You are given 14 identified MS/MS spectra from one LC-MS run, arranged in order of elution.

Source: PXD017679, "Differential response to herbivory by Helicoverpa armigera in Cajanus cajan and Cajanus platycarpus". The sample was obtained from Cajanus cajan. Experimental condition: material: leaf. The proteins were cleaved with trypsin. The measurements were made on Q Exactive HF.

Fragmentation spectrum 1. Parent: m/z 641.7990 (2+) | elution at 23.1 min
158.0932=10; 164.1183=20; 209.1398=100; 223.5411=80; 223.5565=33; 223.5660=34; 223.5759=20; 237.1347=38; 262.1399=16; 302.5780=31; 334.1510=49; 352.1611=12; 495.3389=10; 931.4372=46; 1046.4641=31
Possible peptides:
1. HVDPTEENVDK - probable, 90%
Error: -0.2 ppm | Intensity explained: 55% | From protein: PH domain-containing protein (KK1_044024, A0A151QX78) | Residues: 396-406
Fragment ions: 262.1399 y2, 931.4372 y8, 1046.4641 y9, 237.1347 b2, 352.1611 b3, 334.1510 b3-H2O, 209.1398 a2

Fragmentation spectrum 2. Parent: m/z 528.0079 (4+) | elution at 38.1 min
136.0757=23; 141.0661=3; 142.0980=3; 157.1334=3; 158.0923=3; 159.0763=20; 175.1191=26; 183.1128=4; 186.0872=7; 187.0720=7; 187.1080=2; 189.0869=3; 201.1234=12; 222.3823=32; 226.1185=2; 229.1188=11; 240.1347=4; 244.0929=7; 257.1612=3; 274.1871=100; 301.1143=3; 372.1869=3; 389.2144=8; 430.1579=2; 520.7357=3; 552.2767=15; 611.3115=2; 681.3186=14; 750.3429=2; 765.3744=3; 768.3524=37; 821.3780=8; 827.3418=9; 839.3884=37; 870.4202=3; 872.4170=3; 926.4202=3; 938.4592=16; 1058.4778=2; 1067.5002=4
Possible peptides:
1. IDANEEKNKEVASEYDVR - secure, 99%
Error: +0.1 ppm | Intensity explained: 82% | From protein: Protein disulfide-isomerase (KK1_003181, A0A151SQ13) | Residues: 104-121
Fragment ions: 175.1191 y1, 274.1871 y2, 389.2144 y3, 552.2767 y4, 681.3186 y5, 768.3524 y6, 839.3884 y7, 938.4592 y8, 1067.5002 y9, 229.1188 b2, 158.0923 y1-NH3, 257.1612 y2-NH3, 372.1869 y3-NH3, 750.3429 y6-H2O, 821.3780 y7-H2O, 201.1234 a2, 141.0661 int AS-H2O, 159.0763 int AS, 186.0872 int AN, 187.0720 int DA, 244.0929 int NE, 301.1143 int DAN, 430.1579 int DANE, 136.0757 imm Y

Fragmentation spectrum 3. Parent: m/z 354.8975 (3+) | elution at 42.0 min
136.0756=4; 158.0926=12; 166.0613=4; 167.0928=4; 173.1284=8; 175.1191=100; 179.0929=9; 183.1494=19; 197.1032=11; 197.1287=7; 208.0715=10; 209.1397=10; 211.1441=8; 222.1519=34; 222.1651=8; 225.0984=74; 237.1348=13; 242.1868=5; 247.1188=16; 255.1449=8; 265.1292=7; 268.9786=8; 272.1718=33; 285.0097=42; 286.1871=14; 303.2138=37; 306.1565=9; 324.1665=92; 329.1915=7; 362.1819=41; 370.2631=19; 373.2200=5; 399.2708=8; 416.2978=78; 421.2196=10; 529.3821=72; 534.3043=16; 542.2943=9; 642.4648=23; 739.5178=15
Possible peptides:
1. SHVPILLKR - secure, 99%
Error: -0.3 ppm | Intensity explained: 72%
Fragment ions: 175.1191 y1, 303.2138 y2, 416.2978 y3, 529.3821 y4, 642.4648 y5, 739.5178 y6, 370.2631 y6++, 225.0984 b2, 324.1665 b3, 421.2196 b4, 534.3043 b5, 158.0926 y1-NH3, 286.1871 y2-NH3, 399.2708 y3-NH3, 306.1565 b3-H2O, 197.1032 a2, 183.1494 int PI-CO, 197.1287 int VP, 209.1397 int HV-CO, 211.1441 int PI, 237.1348 int HV, 242.1868 int LK

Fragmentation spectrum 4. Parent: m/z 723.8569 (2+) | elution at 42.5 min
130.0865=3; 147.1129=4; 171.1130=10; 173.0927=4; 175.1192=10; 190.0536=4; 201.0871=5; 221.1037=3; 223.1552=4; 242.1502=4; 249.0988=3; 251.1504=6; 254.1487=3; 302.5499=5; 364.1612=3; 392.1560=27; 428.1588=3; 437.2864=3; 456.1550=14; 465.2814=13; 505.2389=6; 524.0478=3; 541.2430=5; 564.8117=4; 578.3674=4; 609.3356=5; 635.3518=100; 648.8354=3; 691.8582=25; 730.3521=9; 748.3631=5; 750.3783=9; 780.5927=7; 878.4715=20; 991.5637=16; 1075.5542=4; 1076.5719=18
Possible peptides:
1. [Acetyl]-M[Oxidation]EHIKDPSIYR - secure, 99%
Error: +1.3 ppm | Intensity explained: 68% | From protein: Caffeoyl-CoA O-methyltransferase At4g26220 family (KK1_036852, A0A151RGJ5) | Residues: 1-11
Fragment ions: 175.1192 y1, 635.3518 y5, 750.3783 y6, 878.4715 y7, 991.5637 y8, 564.8117 y9++, 190.0536 b1, 456.1550 b3, 392.1560 b3-CH4SO, 505.2389 b4-CH4SO, 748.3631 b6-CH4SO, 428.1588 a3, 691.8582 parent-CH4SO++, 223.1552 int HI-CO, 251.1504 int HI

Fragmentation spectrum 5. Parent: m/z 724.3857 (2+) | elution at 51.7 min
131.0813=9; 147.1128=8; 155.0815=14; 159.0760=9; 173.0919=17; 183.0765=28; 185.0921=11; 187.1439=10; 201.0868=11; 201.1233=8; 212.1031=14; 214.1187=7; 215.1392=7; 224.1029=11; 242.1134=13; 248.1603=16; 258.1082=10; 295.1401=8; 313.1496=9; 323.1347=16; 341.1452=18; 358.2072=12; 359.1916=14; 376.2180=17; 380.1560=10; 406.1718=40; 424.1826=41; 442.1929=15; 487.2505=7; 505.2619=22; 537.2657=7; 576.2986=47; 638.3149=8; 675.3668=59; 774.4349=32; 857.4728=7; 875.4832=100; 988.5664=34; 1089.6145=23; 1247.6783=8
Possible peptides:
1. EAGTTITVVAEQTK - secure, 99%
Error: +0.2 ppm | Intensity explained: 72% | From protein: Triosephosphate isomerase, cytosolic (KK1_013950, A0A151SUT3) | Residues: 136-149
Fragment ions: 147.1128 y1, 248.1603 y2, 376.2180 y3, 505.2619 y4, 576.2986 y5, 675.3668 y6, 774.4349 y7, 875.4832 y8, 988.5664 y9, 1089.6145 y10, 1247.6783 y12, 201.0868 b2, 258.1082 b3, 358.2072 y3-H2O, 359.1916 y3-NH3, 487.2505 y4-H2O, 857.4728 y8-H2O, 183.0765 b2-H2O, 341.1452 b4-H2O, 442.1929 b5-H2O, 173.0919 a2, 131.0813 int GT-CO, 159.0760 int GT, 187.1439 int TI-CO, 201.1233 int TV, 215.1392 int TI

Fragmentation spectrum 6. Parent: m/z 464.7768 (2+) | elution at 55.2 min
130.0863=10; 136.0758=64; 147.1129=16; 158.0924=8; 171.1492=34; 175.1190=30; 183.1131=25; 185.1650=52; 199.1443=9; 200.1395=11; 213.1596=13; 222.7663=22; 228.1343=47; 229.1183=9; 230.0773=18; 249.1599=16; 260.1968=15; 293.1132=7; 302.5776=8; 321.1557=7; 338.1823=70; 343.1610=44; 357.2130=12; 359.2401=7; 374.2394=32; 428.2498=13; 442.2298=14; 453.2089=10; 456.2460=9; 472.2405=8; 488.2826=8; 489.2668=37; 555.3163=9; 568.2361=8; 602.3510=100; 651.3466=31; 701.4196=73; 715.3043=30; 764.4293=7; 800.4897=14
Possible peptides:
1. GAVVLDNLK - secure, 99%
Error: +0.1 ppm | Intensity explained: 65% | From protein: Amidase C869.01 family (KK1_025110, A0A151SDL2) | Residues: 334-342
Fragment ions: 147.1129 y1, 260.1968 y2, 374.2394 y3, 489.2668 y4, 602.3510 y5, 701.4196 y6, 800.4897 y7, 228.1343 b3, 555.3163 b6, 130.0863 y1-NH3, 357.2130 y3-NH3, 472.2405 y4-NH3, 651.3466 b7-H2O, 764.4293 b8-H2O, 200.1395 a3, 171.1492 int VV-CO, 185.1650 int VL-CO, 199.1443 int VV, 213.1596 int VL, 229.1183 int LD, 230.0773 int DN, 343.1610 int LDN, 442.2298 int VLDN, 456.2460 int LDNL

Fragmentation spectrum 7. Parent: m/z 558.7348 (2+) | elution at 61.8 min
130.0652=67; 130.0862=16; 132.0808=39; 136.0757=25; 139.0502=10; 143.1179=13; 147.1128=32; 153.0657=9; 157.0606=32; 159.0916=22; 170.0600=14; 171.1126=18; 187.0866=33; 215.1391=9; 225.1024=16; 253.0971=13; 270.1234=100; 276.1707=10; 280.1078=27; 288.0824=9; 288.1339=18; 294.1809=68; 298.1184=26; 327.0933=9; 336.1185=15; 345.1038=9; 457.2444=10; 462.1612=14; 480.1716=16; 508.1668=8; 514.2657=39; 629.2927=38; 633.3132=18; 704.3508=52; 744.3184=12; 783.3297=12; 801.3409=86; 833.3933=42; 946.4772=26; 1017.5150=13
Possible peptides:
1. EWGDDGYFK - secure, 99%
Error: -0.8 ppm | Intensity explained: 43% | From protein: Cathepsin B (KK1_010972, A0A151TXA7) | Residues: 310-318
Fragment ions: 147.1128 y1, 294.1809 y2, 457.2444 y3, 514.2657 y4, 629.2927 y5, 744.3184 y6, 801.3409 y7, 130.0862 y1-NH3, 276.1707 y2-H2O, 783.3297 y7-H2O, 298.1184 b2-H2O, 288.1339 a2, 288.0824 int GDD, 336.1185 int DGY, 345.1038 int GDDG, 136.0757 imm Y, 159.0916 imm W
Likely co-fragmented peptide: VALEAC[Carbamidomethyl]VQAR, charge 2, m/z 558.79; its peaks: 171.1126 b2, 633.3132 y5, 704.3508 y6, 833.3933 y7, 946.4772 y8, 1017.5150 y9

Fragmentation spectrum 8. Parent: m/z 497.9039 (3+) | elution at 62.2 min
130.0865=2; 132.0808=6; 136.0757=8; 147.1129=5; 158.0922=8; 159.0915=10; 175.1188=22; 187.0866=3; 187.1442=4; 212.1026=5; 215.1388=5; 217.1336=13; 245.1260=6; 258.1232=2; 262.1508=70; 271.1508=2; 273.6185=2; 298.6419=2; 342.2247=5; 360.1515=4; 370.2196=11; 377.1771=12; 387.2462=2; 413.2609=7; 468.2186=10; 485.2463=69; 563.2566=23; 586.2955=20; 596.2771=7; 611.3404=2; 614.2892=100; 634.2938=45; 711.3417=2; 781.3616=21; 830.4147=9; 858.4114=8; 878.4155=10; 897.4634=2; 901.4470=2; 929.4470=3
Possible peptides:
1. RGGVDEPFAWDSR - secure, 99%
Error: -0.2 ppm | Intensity explained: 88% | From protein: Ribonuclease (KK1_029284, A0A151S2J5) | Residues: 56-68
Fragment ions: 175.1188 y1, 262.1508 y2, 377.1771 y3, 563.2566 y4, 634.2938 y5, 781.3616 y6, 878.4155 y7, 271.1508 b3, 370.2196 b4, 485.2463 b5, 614.2892 b6, 711.3417 b7, 858.4114 b8, 929.4470 b9, 158.0922 y1-NH3, 245.1260 y2-NH3, 360.1515 y3-NH3, 273.6185 y4-NH3++, 468.2186 b5-NH3, 596.2771 b6-H2O, 298.6419 b6-H2O++, 342.2247 a4, 586.2955 a6, 830.4147 a8, 901.4470 a9, 258.1232 int AW, 159.0915 imm W

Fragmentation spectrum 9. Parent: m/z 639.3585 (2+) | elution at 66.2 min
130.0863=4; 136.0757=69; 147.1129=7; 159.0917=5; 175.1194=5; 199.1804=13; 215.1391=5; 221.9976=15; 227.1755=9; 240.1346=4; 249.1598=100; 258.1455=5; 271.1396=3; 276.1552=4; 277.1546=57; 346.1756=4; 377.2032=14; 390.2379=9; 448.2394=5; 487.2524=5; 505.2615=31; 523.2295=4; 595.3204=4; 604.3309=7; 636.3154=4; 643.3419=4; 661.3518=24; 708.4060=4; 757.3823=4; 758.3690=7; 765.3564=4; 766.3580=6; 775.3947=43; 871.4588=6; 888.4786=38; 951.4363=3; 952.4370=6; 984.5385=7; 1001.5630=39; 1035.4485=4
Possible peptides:
1. YIILNGVGATEK - secure, 99%
Error: -0.2 ppm | Intensity explained: 86% | From protein: Probable glutamyl endopeptidase, chloroplastic (KK1_030772, A0A151RYR0) | Residues: 533-544
Fragment ions: 147.1129 y1, 276.1552 y2, 377.2032 y3, 448.2394 y4, 505.2615 y5, 604.3309 y6, 661.3518 y7, 775.3947 y8, 888.4786 y9, 1001.5630 y10, 277.1546 b2, 390.2379 b3, 130.0863 y1-NH3, 258.1455 y2-H2O, 487.2524 y5-H2O, 643.3419 y7-H2O, 757.3823 y8-H2O, 758.3690 y8-NH3, 871.4588 y9-NH3, 249.1598 a2, 199.1804 int II-CO, 227.1755 int II, 271.1396 int NGV, 136.0757 imm Y

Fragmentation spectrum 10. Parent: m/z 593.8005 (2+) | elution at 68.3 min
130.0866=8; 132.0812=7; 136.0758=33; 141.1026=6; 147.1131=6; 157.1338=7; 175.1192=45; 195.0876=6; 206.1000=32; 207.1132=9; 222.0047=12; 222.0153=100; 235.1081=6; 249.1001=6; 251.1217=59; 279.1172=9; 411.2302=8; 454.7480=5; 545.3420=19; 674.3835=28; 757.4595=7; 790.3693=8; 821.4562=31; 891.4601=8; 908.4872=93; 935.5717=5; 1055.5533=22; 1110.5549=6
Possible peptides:
1. MFSFEELKR - secure, 99%
Error: +1.0 ppm | Intensity explained: 58% | From protein: non-specific serine/threonine protein kinase (KK1_026020, A0A151SBJ9) | Residues: 619-627
Fragment ions: 175.1192 y1, 545.3420 y4, 674.3835 y5, 821.4562 y6, 411.2302 y6++, 908.4872 y7, 454.7480 y7++, 1055.5533 y8, 279.1172 b2, 891.4601 y7-NH3, 251.1217 a2, 207.1132 int FS-CO, 235.1081 int FS

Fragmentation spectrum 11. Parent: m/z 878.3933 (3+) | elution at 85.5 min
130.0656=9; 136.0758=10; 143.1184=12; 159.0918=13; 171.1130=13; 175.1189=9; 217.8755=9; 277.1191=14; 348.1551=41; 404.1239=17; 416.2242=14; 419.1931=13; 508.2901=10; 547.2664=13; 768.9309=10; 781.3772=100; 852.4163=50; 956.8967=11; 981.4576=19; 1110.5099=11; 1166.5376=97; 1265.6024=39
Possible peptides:
1. VAFEAWNFC[Carbamidomethyl]NEVGQEAPHMGSPR - probable, 90%
Error: -0.2 ppm | Intensity explained: 87% | From protein: DUF7705 domain-containing protein (KK1_003904, A0A151SSB0) | Residues: 43-65
Fragment ions: 175.1189 y1, 416.2242 y4, 547.2664 y5, 781.3772 y7, 852.4163 y8, 981.4576 y9, 1166.5376 y11, 1265.6024 y12, 171.1130 b2, 143.1184 a2, 277.1191 int FE, 348.1551 int AFE, 404.1239 int C[Carbamidomethyl]NE, 419.1931 int AFEA, 159.0918 imm W

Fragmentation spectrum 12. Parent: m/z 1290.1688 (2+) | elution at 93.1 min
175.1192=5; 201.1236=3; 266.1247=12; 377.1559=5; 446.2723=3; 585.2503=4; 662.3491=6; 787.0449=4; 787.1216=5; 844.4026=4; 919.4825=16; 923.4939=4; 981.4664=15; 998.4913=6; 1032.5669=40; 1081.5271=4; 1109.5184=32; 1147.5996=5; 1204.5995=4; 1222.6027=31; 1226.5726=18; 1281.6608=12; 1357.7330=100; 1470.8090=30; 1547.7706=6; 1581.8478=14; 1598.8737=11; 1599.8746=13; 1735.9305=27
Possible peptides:
1. DLETGSLQHQLPIDIGTVSEISAR - probable, 90%
Error: -0.3 ppm | Intensity explained: 91% | From protein: Prolyl endopeptidase (KK1_011994, A0A151TFA2) | Residues: 379-402
Fragment ions: 175.1192 y1, 446.2723 y4, 662.3491 y6, 919.4825 y9, 1032.5669 y10, 1147.5996 y11, 1357.7330 y13, 1470.8090 y14, 1598.8737 y15, 1735.9305 y16, 844.4026 b8, 981.4664 b9, 1109.5184 b10, 1222.6027 b11, 1547.7706 b14, 1581.8478 y15-NH3, 923.4939 y17-H2O++, 585.2503 b6-H2O, 1204.5995 b11-H2O, 201.1236 a2, 1081.5271 a10, 1281.6608 parent-NH3++, 266.1247 int QH, 1599.8746 y15 isotope

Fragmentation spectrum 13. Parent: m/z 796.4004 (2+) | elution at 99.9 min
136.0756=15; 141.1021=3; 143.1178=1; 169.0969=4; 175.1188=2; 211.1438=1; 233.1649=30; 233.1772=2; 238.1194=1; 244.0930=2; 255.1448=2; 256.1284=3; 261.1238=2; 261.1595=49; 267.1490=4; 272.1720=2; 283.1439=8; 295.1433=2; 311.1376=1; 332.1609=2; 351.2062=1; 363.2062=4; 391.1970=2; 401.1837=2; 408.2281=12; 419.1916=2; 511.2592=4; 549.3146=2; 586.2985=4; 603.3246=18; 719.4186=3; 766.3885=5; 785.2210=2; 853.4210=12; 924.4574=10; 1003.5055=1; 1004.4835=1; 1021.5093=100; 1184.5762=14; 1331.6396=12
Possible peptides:
1. LFFYPASYPSFPR - secure, 99%
Error: -0.5 ppm | Intensity explained: 94% | From protein: Receptor-like protein kinase FERONIA (KK1_031737, A0A151RVS3) | Residues: 105-117
Fragment ions: 175.1188 y1, 272.1720 y2, 603.3246 y5, 766.3885 y6, 853.4210 y7, 924.4574 y8, 1021.5093 y9, 511.2592 y9++, 1184.5762 y10, 1331.6396 y11, 261.1595 b2, 408.2281 b3, 255.1448 y2-NH3, 586.2985 y5-NH3, 1003.5055 y9-H2O, 1004.4835 y9-NH3, 233.1649 a2, 141.1021 int PA-CO, 169.0969 int PA, 238.1194 int PAS-H2O, 256.1284 int PAS, 261.1238 int YP, 267.1490 int FF-CO, 283.1439 int FY-CO, 295.1433 int FF, 311.1376 int FY, 332.1609 int YPA, 419.1916 int YPAS, 136.0756 imm Y

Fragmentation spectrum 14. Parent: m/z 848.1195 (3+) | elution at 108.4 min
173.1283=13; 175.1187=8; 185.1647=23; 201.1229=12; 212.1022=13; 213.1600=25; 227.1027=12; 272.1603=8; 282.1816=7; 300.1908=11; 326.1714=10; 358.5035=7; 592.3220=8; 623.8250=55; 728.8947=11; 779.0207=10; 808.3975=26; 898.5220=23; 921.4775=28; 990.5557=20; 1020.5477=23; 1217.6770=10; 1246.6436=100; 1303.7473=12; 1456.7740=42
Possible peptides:
1. VISLGIGDTTEPIPEVITDAMSKR - probable, 90%
Error: +0.3 ppm | Intensity explained: 80% | From protein: Aminotransferase class I/classII large domain-containing protein (KK1_000696, A0A151SIA9) | Residues: 102-125
Fragment ions: 175.1187 y1, 592.3220 y5, 808.3975 y7, 921.4775 y8, 1020.5477 y9, 1246.6436 y11, 623.8250 y11++, 1456.7740 y13, 728.8947 y13++, 213.1600 b2, 300.1908 b3, 282.1816 b3-H2O, 185.1647 a2, 173.1283 int IS-CO, 201.1229 int IS, 227.1027 int EP, 326.1714 int PEV